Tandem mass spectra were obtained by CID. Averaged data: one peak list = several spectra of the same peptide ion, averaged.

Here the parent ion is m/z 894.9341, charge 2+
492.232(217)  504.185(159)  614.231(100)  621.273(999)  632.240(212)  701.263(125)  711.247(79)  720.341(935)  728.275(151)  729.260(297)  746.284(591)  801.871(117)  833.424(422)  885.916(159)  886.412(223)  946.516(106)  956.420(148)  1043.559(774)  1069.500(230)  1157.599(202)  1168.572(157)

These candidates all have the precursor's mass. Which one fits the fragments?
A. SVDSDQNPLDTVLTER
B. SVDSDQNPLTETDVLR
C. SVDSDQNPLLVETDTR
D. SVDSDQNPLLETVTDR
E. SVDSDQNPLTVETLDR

Answer C: SVDSDQNPLLVETDTR. Series b and y, matched ions: 9 for A, 9 for B, 14 for C, 11 for D and 9 for E.

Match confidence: 99%
Peak labels: {"621.273": "y(5)", "720.341": "y(6)", "1043.559": "y(9)", "746.284": "b(7)", "833.424": "y(7)", "729.260": "b(7)-NH3", "1069.500": "b(10)", "886.412": "prec-NH3 2+", "492.232": "y(4)", "632.240": "b(6)", "1157.599": "y(10)", "885.916": "prec-H2O 2+", "504.185": "b(5)", "1168.572": "b(11)", "728.275": "b(7)-H2O", "956.420": "b(9)", "801.871": "y(14) 2+", "946.516": "y(8)", "614.231": "b(6)-H2O"}